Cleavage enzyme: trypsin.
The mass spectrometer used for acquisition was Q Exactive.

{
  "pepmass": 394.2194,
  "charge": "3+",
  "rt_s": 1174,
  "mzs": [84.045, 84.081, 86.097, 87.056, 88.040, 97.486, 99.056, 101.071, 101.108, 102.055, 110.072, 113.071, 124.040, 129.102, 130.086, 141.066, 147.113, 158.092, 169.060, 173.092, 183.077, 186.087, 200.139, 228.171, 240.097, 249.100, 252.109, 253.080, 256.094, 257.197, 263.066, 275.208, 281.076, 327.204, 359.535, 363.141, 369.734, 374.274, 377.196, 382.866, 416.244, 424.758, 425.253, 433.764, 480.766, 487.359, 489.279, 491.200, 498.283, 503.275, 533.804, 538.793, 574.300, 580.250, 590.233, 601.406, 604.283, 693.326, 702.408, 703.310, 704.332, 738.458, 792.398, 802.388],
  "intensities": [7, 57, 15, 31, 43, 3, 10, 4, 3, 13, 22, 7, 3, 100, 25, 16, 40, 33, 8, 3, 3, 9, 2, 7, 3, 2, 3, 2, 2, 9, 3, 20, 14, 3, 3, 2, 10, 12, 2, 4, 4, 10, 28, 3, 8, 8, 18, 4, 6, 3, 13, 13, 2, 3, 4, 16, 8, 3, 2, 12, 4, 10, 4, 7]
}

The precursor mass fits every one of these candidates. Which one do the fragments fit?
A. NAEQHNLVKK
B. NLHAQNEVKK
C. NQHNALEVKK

Best fit: A
Matched b and y ions stand at 12 for A, 4 for B and 4 for C.

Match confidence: almost certain
Peak assignments: 129.10: y(1)-H2O, 84.08: K-NH3 immonium, 147.11: y(1), 158.09: a(2), 87.06: a(1), 425.25: y(7)-NH3++, 130.09: y(1)-NH3, 110.07: H immonium, 275.21: y(2), 489.28: y(8)-H2O++, 601.41: y(5), 86.10: L/I immonium, 102.06: E immonium, 533.80: y(9)++, 374.27: y(3), 738.46: y(6), 369.73: y(6)++, 257.20: y(2)-H2O, 186.09: b(2), 169.06: b(2)-NH3, 487.36: y(4), 84.05: E-H2O immonium, 228.17: internal-VK, 498.28: y(8)++, 101.07: Q immonium, 252.11: internal-HN, 101.11: K immonium, 433.76: y(7)++, 327.20: internal-NLV, 580.25: b(5)